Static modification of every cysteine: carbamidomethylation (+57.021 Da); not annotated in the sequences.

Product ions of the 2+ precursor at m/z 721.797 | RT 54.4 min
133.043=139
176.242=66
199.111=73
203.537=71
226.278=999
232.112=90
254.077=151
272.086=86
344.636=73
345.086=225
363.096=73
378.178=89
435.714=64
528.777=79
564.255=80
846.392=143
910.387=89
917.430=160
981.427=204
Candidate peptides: {"DSCVAAM[Oxidation]QWACK": "strong, 90%"}
Mods: oxidation on M7; Molecular formula: C58H91N17O20S3; Calculated monoisotopic mass: 1441.5788 Da; Cleavages seen: 5 of 11; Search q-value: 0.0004; Source protein: Elongation factor Tu, chloroplastic (CHLRE_12g516200v5, A8JHX9); Residues: 664-675; Residues whose order the peaks leave open: D1-C3, A6-Q8, A10-K12
Labelled peaks: y3+ (378.18); y4+ (564.26); y7+ (910.39); y8+ (981.43); b3+ (363.10); y7-CH4SO+ (846.39); y8-CH4SO+ (917.43); b3-H2O+ (345.09); imm C(cam) (133.04)

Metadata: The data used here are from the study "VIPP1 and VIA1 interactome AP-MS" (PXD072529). Species listed for the study: Synechocystis sp. PCC 6803 and Chlamydomonas reinhardtii. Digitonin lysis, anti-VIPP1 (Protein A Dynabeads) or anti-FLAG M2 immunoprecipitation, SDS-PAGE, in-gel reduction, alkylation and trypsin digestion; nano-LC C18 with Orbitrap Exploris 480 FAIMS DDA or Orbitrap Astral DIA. Cleaved with trypsin. Acquired with HCD fragmentation.